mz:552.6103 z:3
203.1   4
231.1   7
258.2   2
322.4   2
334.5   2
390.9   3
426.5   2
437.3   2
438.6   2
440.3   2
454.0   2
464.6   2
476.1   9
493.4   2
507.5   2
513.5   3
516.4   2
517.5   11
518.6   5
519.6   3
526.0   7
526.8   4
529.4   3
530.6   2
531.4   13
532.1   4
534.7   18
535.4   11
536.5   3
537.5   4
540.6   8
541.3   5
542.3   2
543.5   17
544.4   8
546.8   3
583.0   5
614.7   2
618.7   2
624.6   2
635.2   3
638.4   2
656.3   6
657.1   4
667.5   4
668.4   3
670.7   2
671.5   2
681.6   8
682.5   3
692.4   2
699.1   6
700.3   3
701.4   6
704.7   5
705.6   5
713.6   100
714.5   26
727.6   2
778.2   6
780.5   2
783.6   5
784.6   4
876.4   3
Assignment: TENM(ox)EALAILNQHR
Confidence in the match: almost certain
Mods: oxidation on M4 | Calculated monoisotopic mass: 1654.8097 Da | Precursor error: -0.4 ppm | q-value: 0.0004 | Precursor neutral mass: 1654.809 Da | Order not fixed by the main ion series: T1-E2, N3-A6, L7-A8, L10-N11, Q12-R14
Peak labels:
203.1   4 [a2+]
231.1   7 [b2+]
258.2   2 [unassigned]
322.4   2 [unassigned]
334.5   2 [unassigned]
390.9   3 [unassigned]
426.5   2 [unassigned]
437.3   2 [unassigned]
438.6   2 [unassigned]
440.3   2 [y3+]
454.0   2 [unassigned]
464.6   2 [unassigned]
476.1   9 [y12+++]
493.4   2 [unassigned]
507.5   2 [unassigned]
513.5   3 [unassigned]
516.4   2 [unassigned]
517.5   11 [unassigned]
518.6   5 [unassigned]
519.6   3 [unassigned]
526.0   7 [unassigned]
526.8   4 [unassigned]
529.4   3 [unassigned]
530.6   2 [unassigned]
531.4   13 [unassigned]
532.1   4 [unassigned]
534.7   18 [unassigned]
535.4   11 [unassigned]
536.5   3 [unassigned]
537.5   4 [unassigned]
540.6   8 [unassigned]
541.3   5 [unassigned]
542.3   2 [unassigned]
543.5   17 [unassigned]
544.4   8 [unassigned]
546.8   3 [unassigned]
583.0   5 [unassigned]
614.7   2 [unassigned]
618.7   2 [unassigned]
624.6   2 [unassigned]
635.2   3 [unassigned]
638.4   2 [unassigned]
656.3   6 [unassigned]
657.1   4 [unassigned]
667.5   4 [y5+]
668.4   3 [unassigned]
670.7   2 [unassigned]
671.5   2 [unassigned]
681.6   8 [unassigned]
682.5   3 [unassigned]
692.4   2 [b6+]
699.1   6 [unassigned]
700.3   3 [unassigned]
701.4   6 [unassigned]
704.7   5 [unassigned]
705.6   5 [unassigned]
713.6   100 [y12++]
714.5   26 [unassigned]
727.6   2 [unassigned]
778.2   6 [unassigned]
780.5   2 [y6+]
783.6   5 [unassigned]
784.6   4 [unassigned]
876.4   3 [b8+]

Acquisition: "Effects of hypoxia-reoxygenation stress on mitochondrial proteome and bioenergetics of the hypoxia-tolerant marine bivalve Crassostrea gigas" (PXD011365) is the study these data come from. The specimen is from Magallana gigas. Sample details: material: gill mitochondria; extract: phosphoprotein-enriched mitochondrial proteins. Digestion protease: trypsin. Peptide fragmentation: CID. The fragment scans are low resolution (about ±0.5 m/z).